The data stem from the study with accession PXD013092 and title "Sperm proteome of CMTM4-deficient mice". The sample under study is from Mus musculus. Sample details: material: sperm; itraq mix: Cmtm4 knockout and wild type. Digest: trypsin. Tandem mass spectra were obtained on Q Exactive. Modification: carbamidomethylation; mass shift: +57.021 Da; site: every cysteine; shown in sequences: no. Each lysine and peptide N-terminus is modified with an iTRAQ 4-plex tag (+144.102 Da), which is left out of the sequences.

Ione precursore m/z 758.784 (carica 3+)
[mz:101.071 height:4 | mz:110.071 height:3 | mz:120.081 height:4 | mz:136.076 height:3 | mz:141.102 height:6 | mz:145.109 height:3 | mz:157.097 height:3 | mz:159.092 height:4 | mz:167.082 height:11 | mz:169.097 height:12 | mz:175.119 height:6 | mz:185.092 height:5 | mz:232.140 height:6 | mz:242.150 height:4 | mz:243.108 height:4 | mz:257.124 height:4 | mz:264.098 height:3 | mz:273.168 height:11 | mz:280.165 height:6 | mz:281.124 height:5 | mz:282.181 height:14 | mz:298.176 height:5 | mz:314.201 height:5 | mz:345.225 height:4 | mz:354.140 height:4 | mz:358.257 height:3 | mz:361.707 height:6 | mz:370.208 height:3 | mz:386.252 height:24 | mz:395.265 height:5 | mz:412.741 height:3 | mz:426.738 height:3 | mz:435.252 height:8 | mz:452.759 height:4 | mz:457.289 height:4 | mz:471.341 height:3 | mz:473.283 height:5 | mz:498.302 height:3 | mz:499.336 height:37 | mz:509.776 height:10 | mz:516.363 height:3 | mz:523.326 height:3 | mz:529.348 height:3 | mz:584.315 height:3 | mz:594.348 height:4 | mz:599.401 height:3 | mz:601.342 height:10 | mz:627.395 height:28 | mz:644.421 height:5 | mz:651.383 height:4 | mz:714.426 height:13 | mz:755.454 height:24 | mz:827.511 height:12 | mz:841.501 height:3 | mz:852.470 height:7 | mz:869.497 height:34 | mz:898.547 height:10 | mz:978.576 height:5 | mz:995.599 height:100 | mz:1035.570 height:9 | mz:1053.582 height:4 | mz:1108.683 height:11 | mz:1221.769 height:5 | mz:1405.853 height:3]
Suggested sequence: QIIQQNPSLLPALLQQIGR, probability 99%
Monoisotopic mass: 2273.3341 Da
Cleavages seen: 17 of 18
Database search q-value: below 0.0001
Source protein: UV excision repair protein RAD23 homolog B (Rad23b, P54728)
Protein positions: 290-308
Species: Mus musculus
Order not shown by the fragments: P7-S8
Interpreted peaks:
| m/z | ion |
|---|---|
| 175.119 | y1 |
| 232.140 | y2 |
| 345.225 | y3 |
| 473.283 | y4 |
| 601.342 | y5 |
| 714.426 | y6 |
| 827.511 | y7 |
| 898.547 | y8 |
| 995.599 | y9 |
| 498.302 | y9^2 |
| 1108.683 | y10 |
| 1221.769 | y11 |
| 1405.853 | y13 |
| 273.168 | b1 |
| 386.252 | b2 |
| 499.336 | b3 |
| 627.395 | b4 |
| 755.454 | b5 |
| 869.497 | b6 |
| 1053.582 | b8 |
| 584.315 | y5-17 |
| 978.576 | y9-17 |
| 852.470 | b6-17 |
| 1035.570 | b8-18 |
| 358.257 | a2 |
| 471.341 | a3 |
| 599.401 | a4 |
| 841.501 | a6 |
| 141.102 | int(PA-28) |
| 157.097 | int(PS-28) |
| 167.082 | int(PS-18) |
| 169.097 | int(PA) |
| 185.092 | int(PS) |
| 242.150 | int(IQ) |
| 243.108 | int(QN) |
| 257.124 | int(QQ) |
| 280.165 | int(PSL-18) |
| 282.181 | int(LPA) |
| 298.176 | int(PSL) |
| 370.208 | int(IQQ) |
| 395.265 | int(LLPA) |
| 523.326 | int(PALLQ) |
| 651.383 | int(PALLQQ) |
| 101.071 | Imm-Q |
| 145.109 | intact tag |